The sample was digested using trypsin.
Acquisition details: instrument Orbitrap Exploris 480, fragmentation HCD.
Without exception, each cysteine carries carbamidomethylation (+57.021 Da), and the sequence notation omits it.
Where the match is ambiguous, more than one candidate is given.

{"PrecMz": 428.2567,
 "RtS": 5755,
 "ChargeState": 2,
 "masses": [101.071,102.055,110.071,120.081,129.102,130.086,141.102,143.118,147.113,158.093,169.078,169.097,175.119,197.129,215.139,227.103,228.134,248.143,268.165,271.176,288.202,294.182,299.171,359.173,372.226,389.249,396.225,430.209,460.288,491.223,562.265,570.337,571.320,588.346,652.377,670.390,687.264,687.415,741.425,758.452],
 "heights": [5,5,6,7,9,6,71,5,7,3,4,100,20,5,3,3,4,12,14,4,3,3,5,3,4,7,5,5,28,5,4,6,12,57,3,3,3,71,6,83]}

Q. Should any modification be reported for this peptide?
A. None.

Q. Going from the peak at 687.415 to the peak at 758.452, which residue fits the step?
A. A gap of 71.037 fits alanine (A), residue mass 71.037.

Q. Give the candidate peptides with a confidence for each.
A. PAVQATLR
Confidence: secure, 99%

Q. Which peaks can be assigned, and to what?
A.
169.097  b2
758.452  y7
687.415  y6
141.102  a2
588.346  y5
460.288  y4
175.119  y1
268.165  b3
571.320  y5-NH3
389.249  y3
570.337  y5-H2O
741.425  y7-NH3
396.225  b4
101.071  Imm-Q
299.171  int(AVQ)
197.129  int(TL-H2O)
228.134  int(VQ)
372.226  y3-NH3
271.176  y2-NH3
288.202  y2
670.390  y6-NH3
158.093  y1-NH3
215.139  int(TL)

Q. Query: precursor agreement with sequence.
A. The error is +1.7 ppm, given a calculated m/z of 428.2560.